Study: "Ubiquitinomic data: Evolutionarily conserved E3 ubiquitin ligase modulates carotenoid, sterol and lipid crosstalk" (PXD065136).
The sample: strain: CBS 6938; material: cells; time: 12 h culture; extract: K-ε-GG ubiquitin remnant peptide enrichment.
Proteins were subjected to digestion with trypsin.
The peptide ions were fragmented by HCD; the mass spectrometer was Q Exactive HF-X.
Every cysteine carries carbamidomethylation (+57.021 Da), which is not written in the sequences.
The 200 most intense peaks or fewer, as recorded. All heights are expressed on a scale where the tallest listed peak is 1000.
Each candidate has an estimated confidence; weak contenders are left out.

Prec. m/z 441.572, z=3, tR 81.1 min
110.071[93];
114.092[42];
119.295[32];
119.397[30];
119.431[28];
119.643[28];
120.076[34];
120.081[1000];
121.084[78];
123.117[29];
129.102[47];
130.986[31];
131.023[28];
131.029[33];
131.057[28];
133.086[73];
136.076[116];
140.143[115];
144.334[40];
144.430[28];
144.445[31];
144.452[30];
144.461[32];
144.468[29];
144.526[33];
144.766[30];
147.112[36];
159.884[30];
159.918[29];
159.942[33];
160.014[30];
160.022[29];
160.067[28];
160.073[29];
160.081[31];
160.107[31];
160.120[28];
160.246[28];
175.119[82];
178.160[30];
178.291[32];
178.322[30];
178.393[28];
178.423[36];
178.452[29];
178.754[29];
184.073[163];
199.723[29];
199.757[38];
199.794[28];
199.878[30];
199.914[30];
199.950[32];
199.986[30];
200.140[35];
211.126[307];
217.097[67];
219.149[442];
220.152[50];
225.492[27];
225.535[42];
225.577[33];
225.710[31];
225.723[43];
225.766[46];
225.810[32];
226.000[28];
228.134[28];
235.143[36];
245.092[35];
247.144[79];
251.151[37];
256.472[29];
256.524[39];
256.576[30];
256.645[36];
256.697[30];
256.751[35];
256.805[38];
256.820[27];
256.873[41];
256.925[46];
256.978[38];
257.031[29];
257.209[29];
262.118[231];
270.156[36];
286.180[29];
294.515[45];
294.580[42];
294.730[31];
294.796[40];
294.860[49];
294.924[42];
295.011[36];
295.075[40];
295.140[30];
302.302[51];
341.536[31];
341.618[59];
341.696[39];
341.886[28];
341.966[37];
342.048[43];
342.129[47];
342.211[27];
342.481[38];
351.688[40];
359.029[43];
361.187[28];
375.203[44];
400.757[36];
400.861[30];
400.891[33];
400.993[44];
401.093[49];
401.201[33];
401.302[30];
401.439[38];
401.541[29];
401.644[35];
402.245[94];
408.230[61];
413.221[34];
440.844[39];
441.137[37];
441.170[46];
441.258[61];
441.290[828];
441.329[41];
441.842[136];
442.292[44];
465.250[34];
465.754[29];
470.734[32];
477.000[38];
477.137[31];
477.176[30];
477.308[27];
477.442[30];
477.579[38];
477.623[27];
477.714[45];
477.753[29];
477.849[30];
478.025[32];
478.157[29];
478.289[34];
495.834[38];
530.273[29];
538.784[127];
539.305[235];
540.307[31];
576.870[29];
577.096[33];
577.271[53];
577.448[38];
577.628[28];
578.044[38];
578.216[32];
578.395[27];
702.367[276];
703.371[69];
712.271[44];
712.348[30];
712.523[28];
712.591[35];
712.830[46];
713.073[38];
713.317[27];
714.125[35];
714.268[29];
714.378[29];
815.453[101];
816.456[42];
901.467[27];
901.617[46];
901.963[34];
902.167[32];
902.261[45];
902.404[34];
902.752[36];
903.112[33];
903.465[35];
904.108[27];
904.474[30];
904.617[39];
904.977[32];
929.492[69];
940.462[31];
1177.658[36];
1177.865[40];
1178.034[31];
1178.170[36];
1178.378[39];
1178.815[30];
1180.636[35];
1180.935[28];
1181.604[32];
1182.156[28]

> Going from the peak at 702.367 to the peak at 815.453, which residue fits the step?
The interval measures 113.086 and matches leucine or isoleucine (L/I), residue mass 113.084.

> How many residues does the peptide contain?
Its length is 10 residues.

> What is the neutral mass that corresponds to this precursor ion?
1321.694 Da, calculated as (m/z − 1.00728) × 3.

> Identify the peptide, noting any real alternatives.
FVFNLYHNIR (confident, 99%)

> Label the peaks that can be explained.
y(1) at 175.119, y(3) at 402.245, y(4) at 539.305, y(4)^2+ at 270.156, y(5) at 702.367, y(5)^2+ at 351.688, y(6) at 815.453, y(6)^2+ at 408.230, y(7) at 929.492, y(7)^2+ at 465.250, y(8)^2+ at 538.784, b(2) at 247.144, y(8)-NH3^2+ at 530.273, a(2) at 219.149, int(NL-CO) at 200.140, int(NL) at 228.134, int(FN) at 262.118, int(VFN) at 361.187, int(FNL) at 375.203, H immonium at 110.071, F immonium at 120.081, Y immonium at 136.076, F immonium iso1 at 121.084, a(2) iso1 at 220.152, y(7)^2+ iso1 at 465.754, y(4) iso1 at 540.307, y(5) iso1 at 703.371, y(6) iso1 at 816.456

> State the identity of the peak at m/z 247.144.
m/z 247.144 corresponds to b(2), i.e. the first 2 residues (FV), charge 1+.

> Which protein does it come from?
Methylenetetrahydrofolate dehydrogenase (Nad ) (A0A0F7SYS6), residues 133 to 142.